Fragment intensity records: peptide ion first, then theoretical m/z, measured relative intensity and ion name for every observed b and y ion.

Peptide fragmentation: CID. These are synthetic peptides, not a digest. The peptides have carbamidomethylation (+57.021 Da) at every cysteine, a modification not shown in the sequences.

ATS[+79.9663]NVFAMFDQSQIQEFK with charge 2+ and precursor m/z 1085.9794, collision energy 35
423.224 ... 200 "y3"
454.133 ... 10 "b4"
551.282 ... 350 "y4"
553.202 ... 70 "b5"
664.366 ... 280 "y5"
700.270 ... 30 "b6"
736.348 ... 20 "y12++"
771.307 ... 50 "b7"
792.425 ... 170 "y6"
809.882 ... 30 "y13++"
859.416 ... 20 "y14++"
879.457 ... 510 "y7"
902.348 ... 120 "b8"
916.438 ... 30 "y15++"
1007.516 ... 340 "y8"
1049.416 ... 80 "b9"
1050.461 ... 40 "y17++"
1122.543 ... 800 "y9"
1164.443 ... 80 "b10"
1269.611 ... 1000 "y10"
1292.502 ... 60 "b11"
1379.534 ... 10 "b12"
1400.651 ... 800 "y11"
1471.689 ... 660 "y12"
1507.592 ... 50 "b13"
1618.757 ... 600 "y13"
1620.676 ... 320 "b14"
1717.825 ... 70 "y14"
1748.735 ... 40 "b15"
1877.778 ... 20 "b16"

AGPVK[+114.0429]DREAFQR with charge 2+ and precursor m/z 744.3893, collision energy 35
226.119 ... 50 "b3"
303.178 ... 80 "y2"
325.187 ... 100 "b4"
341.680 ... 20 "b6++"
403.717 ... 230 "y6++"
419.730 ... 20 "b7++"
450.246 ... 150 "y3"
461.230 ... 40 "y7++"
484.251 ... 40 "b8++"
519.770 ... 20 "b9++"
521.283 ... 740 "y4"
567.325 ... 190 "b5"
582.299 ... 80 "y8++"
593.304 ... 140 "b10++"
631.834 ... 140 "y9++"
650.326 ... 740 "y5"
657.333 ... 160 "b11++"
680.360 ... 380 "y10++"
682.352 ... 800 "b6"
708.871 ... 200 "y11++"
806.427 ... 1000 "y6"
838.453 ... 110 "b7"
921.454 ... 20 "y7"
967.496 ... 480 "b8"
1038.533 ... 150 "b9"
1163.592 ... 10 "y8"
1185.601 ... 210 "b10"
1313.660 ... 380 "b11"

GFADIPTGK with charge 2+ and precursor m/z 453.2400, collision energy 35
204.134 ... 20 "y2"
205.097 ... 370 "b2"
276.134 ... 190 "b3"
305.182 ... 20 "y3"
391.161 ... 90 "b4"
402.235 ... 410 "y4"
424.729 ... 30 "y8++"
504.245 ... 280 "b5"
515.319 ... 140 "y5"
630.346 ... 410 "y6"
701.383 ... 1000 "y7"
702.346 ... 300 "b7"

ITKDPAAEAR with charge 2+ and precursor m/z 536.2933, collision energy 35
175.119 ... 10 "y1"
215.139 ... 30 "b2"
246.156 ... 130 "y2"
307.666 ... 20 "y6++"
343.234 ... 60 "b3"
375.199 ... 20 "y3"
429.227 ... 560 "y8++"
446.236 ... 20 "y4"
458.261 ... 450 "b4"
479.751 ... 310 "y9++"
517.273 ... 30 "y5"
614.326 ... 1000 "y6"
729.353 ... 450 "y7"
826.430 ... 80 "b8"
857.448 ... 150 "y8"
958.495 ... 20 "y9"

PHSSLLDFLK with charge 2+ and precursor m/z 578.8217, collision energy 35
235.119 ... 638 "b2"
322.151 ... 17 "b3"
407.265 ... 241 "y3"
522.267 ... 103 "b5"
530.295 ... 604 "y9++"
635.351 ... 121 "b6"
748.460 ... 34 "y6"
750.378 ... 190 "b7"
835.492 ... 172 "y7"
897.446 ... 52 "b8"
922.524 ... 1000 "y8"
1010.531 ... 121 "b9"
1059.583 ... 34 "y9"

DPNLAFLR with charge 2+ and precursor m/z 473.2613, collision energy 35
175.119 ... 70 "y1"
213.087 ... 50 "b2"
288.203 ... 110 "y2"
310.200 ... 30 "y5++"
327.130 ... 140 "b3"
367.221 ... 60 "y6++"
415.748 ... 250 "y7++"
435.271 ... 350 "y3"
440.214 ... 470 "b4"
506.309 ... 1000 "y4"
511.251 ... 200 "b5"
619.393 ... 160 "y5"
658.320 ... 60 "b6"
733.436 ... 110 "y6"
771.404 ... 50 "b7"

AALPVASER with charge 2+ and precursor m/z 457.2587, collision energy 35
143.081 ... 20 "b2"
256.166 ... 290 "b3"
329.680 ... 600 "y6++"
386.222 ... 420 "y7++"
391.194 ... 30 "y3"
462.231 ... 20 "y4"
523.324 ... 30 "b6"
561.299 ... 20 "y5"
610.356 ... 10 "b7"
658.352 ... 1000 "y6"
771.436 ... 50 "y7"

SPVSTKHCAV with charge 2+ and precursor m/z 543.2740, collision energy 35
185.092 ... 80 "b2"
284.160 ... 170 "b3"
349.154 ... 90 "y3"
371.193 ... 60 "b4"
401.697 ... 60 "y7++"
449.216 ... 260 "b8++"
451.232 ... 200 "y8++"
472.240 ... 30 "b5"
484.735 ... 1000 "b9++"
486.213 ... 130 "y4"
499.758 ... 240 "y9++"
600.335 ... 50 "b6"
614.308 ... 120 "y5"
715.356 ... 160 "y6"
737.394 ... 20 "b7"
802.388 ... 510 "y7"
897.425 ... 20 "b8"
901.456 ... 140 "y8"

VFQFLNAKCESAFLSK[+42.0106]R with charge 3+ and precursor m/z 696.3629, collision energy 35
247.144 ... 50 "b2"
345.224 ... 180 "y2"
346.708 ... 90 "y5++"
375.203 ... 100 "b3"
425.743 ... 20 "y7++"
432.257 ... 1000 "y3"
474.769 ... 40 "b8++"
490.264 ... 20 "y8++"
522.271 ... 80 "b4"
545.341 ... 810 "y4"
554.784 ... 40 "b9++"
570.279 ... 60 "y9++"
619.305 ... 160 "b10++"
634.327 ... 120 "y10++"
635.355 ... 140 "b5"
662.821 ... 270 "b11++"
669.845 ... 80 "y11++"
692.409 ... 240 "y5"
726.867 ... 240 "y12++"
749.398 ... 100 "b6"
763.446 ... 350 "y6"
771.874 ... 690 "b13++"
783.409 ... 120 "y13++"
820.435 ... 130 "b7"
828.416 ... 770 "b14++"
850.478 ... 200 "y7"
856.943 ... 410 "y14++"
871.932 ... 290 "b15++"
920.972 ... 410 "y15++"
948.530 ... 90 "b8"
956.985 ... 70 "b16++"
979.521 ... 40 "y8"
994.507 ... 50 "y16++"
1108.561 ... 30 "b9"
1139.551 ... 30 "y9"
1237.603 ... 40 "b10"
1267.646 ... 30 "y10"
1324.635 ... 30 "b11"
1395.673 ... 90 "b12"
1542.741 ... 10 "b13"

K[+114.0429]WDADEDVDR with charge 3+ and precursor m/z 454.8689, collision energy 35
175.119 ... 80 "y1"
195.111 ... 40 "y3++"
215.116 ... 60 "b2++"
252.624 ... 100 "y4++"
272.629 ... 20 "b3++"
290.146 ... 530 "y2"
308.148 ... 120 "b4++"
317.146 ... 130 "y5++"
365.661 ... 410 "b5++"
374.659 ... 150 "y6++"
389.214 ... 630 "y3"
410.178 ... 40 "y7++"
429.224 ... 180 "b2"
430.183 ... 1000 "b6++"
467.691 ... 70 "y8++"
487.696 ... 500 "b7++"
504.241 ... 770 "y4"
537.230 ... 330 "b8++"
544.251 ... 50 "b3"
560.731 ... 30 "y9++"
594.744 ... 30 "b9++"
615.289 ... 240 "b4"
633.284 ... 160 "y5"
730.315 ... 240 "b5"
748.311 ... 40 "y6"
859.358 ... 50 "b6"
974.385 ... 30 "b7"

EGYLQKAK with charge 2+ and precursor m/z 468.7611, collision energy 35
218.150 ... 200 "y2"
346.245 ... 400 "y3"
375.729 ... 400 "y6++"
404.240 ... 1000 "y7++"
474.303 ... 200 "y4"
587.388 ... 400 "y5"
790.409 ... 200 "b7"

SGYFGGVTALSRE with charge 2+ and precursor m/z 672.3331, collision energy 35
304.162 ... 100 "y2"
308.124 ... 180 "b3"
388.219 ... 20 "y7++"
391.194 ... 390 "y3"
445.241 ... 40 "y9++"
455.193 ... 110 "b4"
504.278 ... 380 "y4"
512.214 ... 130 "b5"
518.775 ... 90 "y10++"
569.235 ... 100 "b6"
575.315 ... 340 "y5"
598.807 ... 1000 "b12++"
600.306 ... 240 "y11++"
628.817 ... 630 "y12++"
676.362 ... 160 "y6"
769.352 ... 160 "b8"
775.431 ... 160 "y7"
832.452 ... 310 "y8"
840.389 ... 170 "b9"
889.474 ... 780 "y9"
953.473 ... 270 "b10"
1036.542 ... 340 "y10"
1040.505 ... 100 "b11"
1196.606 ... 140 "b12"
1199.605 ... 20 "y11"

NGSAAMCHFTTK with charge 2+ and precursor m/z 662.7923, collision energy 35
248.160 ... 90 "y2"
259.104 ... 70 "b3"
330.141 ... 40 "b4"
349.208 ... 190 "y3"
397.187 ... 10 "y6++"
401.178 ... 90 "b5"
415.158 ... 10 "b8++"
462.707 ... 50 "y7++"
488.692 ... 40 "b9++"
496.277 ... 350 "y4"
498.225 ... 170 "y8++"
532.218 ... 110 "b6"
533.744 ... 490 "y9++"
539.216 ... 130 "b10++"
577.260 ... 610 "y10++"
589.740 ... 100 "b11++"
605.771 ... 620 "y11++"
633.336 ... 350 "y5"
692.249 ... 30 "b7"
793.366 ... 1000 "y6"
829.308 ... 240 "b8"
924.407 ... 990 "y7"
976.376 ... 320 "b9"
995.444 ... 860 "y8"
1066.481 ... 540 "y9"
1077.424 ... 220 "b10"
1153.513 ... 80 "y10"
1178.472 ... 170 "b11"
1210.534 ... 110 "y11"